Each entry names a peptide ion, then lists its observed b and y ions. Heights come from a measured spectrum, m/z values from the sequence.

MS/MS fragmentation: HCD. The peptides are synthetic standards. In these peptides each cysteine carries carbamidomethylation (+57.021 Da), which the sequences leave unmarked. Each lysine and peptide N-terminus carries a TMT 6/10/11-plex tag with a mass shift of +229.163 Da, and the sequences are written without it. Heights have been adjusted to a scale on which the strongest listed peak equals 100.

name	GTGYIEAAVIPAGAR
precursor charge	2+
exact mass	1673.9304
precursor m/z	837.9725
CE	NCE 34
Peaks
{175.12, 67} [y1]
{246.16, 5} [y2]
{287.19, 37} [b1]
{303.18, 10} [y3]
{374.21, 6} [y4]
{388.24, 30} [b2]
{445.26, 34} [b3]
{471.27, 100} [y5]
{584.35, 28} [y6]
{608.32, 72} [b4]
{683.42, 15} [y7]
{721.41, 39} [b5]
{754.46, 22} [y8]
{825.49, 58} [y9]
{850.45, 55} [b6]
{921.49, 32} [b7]
{954.54, 40} [y10]
{992.53, 61} [b8]
{1067.62, 22} [y11]
{1091.59, 51} [b9]
{1204.68, 30} [b10]
{1230.68, 8} [y12]
{1287.71, 14} [y13]
{1388.75, 7} [y14]
{1500.83, 3} [b14]
END

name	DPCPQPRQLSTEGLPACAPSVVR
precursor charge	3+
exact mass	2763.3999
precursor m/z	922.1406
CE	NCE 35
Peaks
{175.12, 33} [y1]
{274.19, 4} [y2]
{345.20, 100} [b1]
{373.26, 2} [y3]
{478.75, 4} [y9^2]
{540.78, 4} [b7^2]
{557.34, 15} [y5]
{602.28, 17} [b3]
{628.38, 6} [y6]
{755.39, 4} [b11^2]
{788.41, 6} [y7]
{819.91, 8} [b12^2]
{827.39, 17} [b5]
{848.42, 12} [b13^2]
{859.45, 12} [y8]
{904.96, 12} [b14^2]
{924.44, 4} [b6]
{956.50, 33} [y9]
{969.51, 4} [y18^2]
{1082.07, 4} [y20^2]
{1126.60, 10} [y11]
{1210.61, 29} [y22^2]
{1255.65, 4} [y12]
{1295.65, 2} [b22^2]
{1356.69, 2} [y13]
{1443.73, 4} [y14]
END

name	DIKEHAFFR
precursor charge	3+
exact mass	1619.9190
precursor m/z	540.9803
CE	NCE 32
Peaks
{175.12, 100} [y1]
{322.19, 6} [y2]
{339.18, 3} [y5^2]
{345.20, 46} [b1]
{408.27, 14} [b3^2]
{458.28, 9} [b2]
{469.26, 10} [y3]
{472.79, 91} [b4^2]
{576.84, 69} [b6^2]
{582.33, 15} [y7^2]
{638.87, 83} [y8^2]
{650.38, 79} [b7^2]
{677.35, 44} [y5]
{723.91, 86} [b8^2]
{806.39, 11} [y6]
END

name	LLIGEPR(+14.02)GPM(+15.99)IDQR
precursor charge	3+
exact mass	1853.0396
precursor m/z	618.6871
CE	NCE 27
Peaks
{175.12, 2} [y1]
{303.18, 100} [y2]
{343.25, 3} [b1]
{456.34, 2} [b2]
{511.83, 2} [b7^2]
{550.29, 80} [y9^2]
{569.42, 3} [b3]
{626.44, 1} [b4]
{662.39, 1} [b10^2]
{755.49, 28} [b5]
{776.44, 74} [b12^2]
END